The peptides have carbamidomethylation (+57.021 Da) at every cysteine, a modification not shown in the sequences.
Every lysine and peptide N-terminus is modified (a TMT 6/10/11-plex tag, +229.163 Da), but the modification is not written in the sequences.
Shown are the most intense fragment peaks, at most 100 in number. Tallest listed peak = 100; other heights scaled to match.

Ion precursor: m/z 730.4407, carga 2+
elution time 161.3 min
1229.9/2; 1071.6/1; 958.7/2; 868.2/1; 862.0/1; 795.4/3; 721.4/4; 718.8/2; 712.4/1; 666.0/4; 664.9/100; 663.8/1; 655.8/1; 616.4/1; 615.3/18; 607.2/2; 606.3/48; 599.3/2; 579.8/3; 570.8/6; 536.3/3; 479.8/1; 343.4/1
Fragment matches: 343.4: b1, 599.3: b5, 615.3: b11^2, 721.4: precursor-H2O^2, 795.4: b7, 958.7: b8, 1071.6: b9, 1229.9: b11
Best match: IGAGAPVYLSAVL (high)
Modified residues: only the fixed ones
Elemental formula: C66[13C]4H115N14[15N]O18
Explained intensity: 16%
Observed mass: 1458.867 Da
Cleavage: one end was not made by the enzyme

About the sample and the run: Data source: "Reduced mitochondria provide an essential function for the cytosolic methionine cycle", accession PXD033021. Species sampled: Paratrimastix pyriformis. Sample conditions: material: cells; tmt channels: differential centrifugation subcellular fractions (LOPIT). Digestion: trypsin. Instrument: Orbitrap Fusion; fragmentation: CID. The fragment scans are low resolution (about ±0.5 m/z).